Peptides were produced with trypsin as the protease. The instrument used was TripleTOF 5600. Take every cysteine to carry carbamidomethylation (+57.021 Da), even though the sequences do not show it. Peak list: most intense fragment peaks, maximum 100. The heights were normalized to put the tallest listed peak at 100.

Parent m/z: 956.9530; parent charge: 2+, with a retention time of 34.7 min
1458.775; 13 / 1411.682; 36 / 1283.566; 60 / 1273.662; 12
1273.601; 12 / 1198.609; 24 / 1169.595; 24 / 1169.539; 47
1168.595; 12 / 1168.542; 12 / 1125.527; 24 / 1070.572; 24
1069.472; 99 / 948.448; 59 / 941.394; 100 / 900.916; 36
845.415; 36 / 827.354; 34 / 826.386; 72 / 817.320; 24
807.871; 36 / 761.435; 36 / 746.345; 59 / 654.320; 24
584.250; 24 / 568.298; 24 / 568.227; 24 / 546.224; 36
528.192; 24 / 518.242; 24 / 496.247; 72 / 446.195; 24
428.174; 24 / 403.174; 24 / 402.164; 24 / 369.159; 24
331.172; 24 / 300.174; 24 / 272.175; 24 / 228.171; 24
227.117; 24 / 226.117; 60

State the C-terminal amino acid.
R, that is, arginine.

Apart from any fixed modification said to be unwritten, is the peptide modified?
None to report.

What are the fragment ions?
496.247 is y4, 941.394 is y8, 1069.472 is y9, 1168.542 is y10, 1283.566 is y11, 1411.682 is y12, 300.174 is b2, 826.386 is b14(2+), 272.175 is a2, 948.448 is p-NH3(2+)

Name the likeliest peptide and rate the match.
LWSDKDVKDTNDAYSR
Match confidence: very high

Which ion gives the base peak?
The ion y8 accounts for m/z 941.394: the last 8 residues (DTNDAYSR), charge 1+.